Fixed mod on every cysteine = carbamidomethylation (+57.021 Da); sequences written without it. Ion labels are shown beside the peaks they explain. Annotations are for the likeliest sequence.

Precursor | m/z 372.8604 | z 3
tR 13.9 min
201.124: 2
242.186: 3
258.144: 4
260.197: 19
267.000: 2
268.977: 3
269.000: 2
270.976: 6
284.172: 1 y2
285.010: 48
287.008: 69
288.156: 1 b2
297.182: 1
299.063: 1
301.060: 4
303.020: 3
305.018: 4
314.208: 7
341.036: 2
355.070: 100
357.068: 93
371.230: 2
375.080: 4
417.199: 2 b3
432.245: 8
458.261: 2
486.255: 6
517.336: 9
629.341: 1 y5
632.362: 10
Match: K[Lactyl]SEAPFTHK
How sure: less likely
Other contenders: none
Measured neutral mass: 1115.559 Da

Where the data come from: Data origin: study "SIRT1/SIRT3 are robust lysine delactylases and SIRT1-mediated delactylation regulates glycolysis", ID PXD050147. Sample species: Homo sapiens. The sample: strain: HepG2; material: cells; health: hepatoblastoma; genotype: SIRT1 knockout; extract: lysine lactylation peptide enrichment (pan anti-Kla). Protein cleavage by trypsin. Fragmentation was carried out by HCD, with Q Exactive HF as the instrument.